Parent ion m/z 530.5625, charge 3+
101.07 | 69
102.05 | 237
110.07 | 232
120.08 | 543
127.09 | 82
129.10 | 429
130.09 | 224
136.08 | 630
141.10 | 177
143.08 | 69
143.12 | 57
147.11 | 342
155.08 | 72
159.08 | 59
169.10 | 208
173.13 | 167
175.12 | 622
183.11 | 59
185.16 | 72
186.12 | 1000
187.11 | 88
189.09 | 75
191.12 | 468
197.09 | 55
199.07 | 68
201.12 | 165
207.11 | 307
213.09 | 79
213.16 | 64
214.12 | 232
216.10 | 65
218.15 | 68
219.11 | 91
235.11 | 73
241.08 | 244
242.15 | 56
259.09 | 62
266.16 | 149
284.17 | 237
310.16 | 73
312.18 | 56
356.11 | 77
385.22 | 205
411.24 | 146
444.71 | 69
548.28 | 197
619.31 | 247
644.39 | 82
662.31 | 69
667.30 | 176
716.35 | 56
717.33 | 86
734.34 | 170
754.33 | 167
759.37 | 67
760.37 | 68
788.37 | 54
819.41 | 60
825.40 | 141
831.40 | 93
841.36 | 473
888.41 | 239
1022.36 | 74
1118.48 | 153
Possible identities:
* NVEEDDGPDAYTHK [99%]
PTMs: none | Precursor mass error: +1.0 ppm | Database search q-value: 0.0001 | From protein: HTH-type transcriptional regulator HexR (VC_1148, Q9KSV8) | Protein positions: 84-97 | Organism: Vibrio cholerae | Observed mass: 1588.666 Da
Marked peaks: 102.05 E immonium, 110.07 H immonium, 129.10 y1-H2O, 130.09 y1-NH3, 136.08 Y immonium, 147.11 y1, 186.12 a2, 197.09 b2-NH3, 214.12 b2, 266.16 y2-H2O, 284.17 y2, 310.16 y5^2, 385.22 y3, 444.71 y8^2, 548.28 y4, 619.31 y5, 734.34 y6, 831.40 y7, 888.41 y8, 1118.48 y10

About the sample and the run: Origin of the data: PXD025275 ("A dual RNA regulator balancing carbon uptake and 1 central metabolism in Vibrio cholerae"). The sample was sourced from Vibrio cholerae O1 biovar El Tor str. N16961. Experimental condition: material: cell lysate immunoprecipitate; genotype: wild type with empty vector control; treatment: anti-FLAG pull-down; medium: LB; time: mid-log phase. The proteins had been digested by trypsin. Spectra were acquired by HCD fragmentation; the instrument was Q Exactive Plus.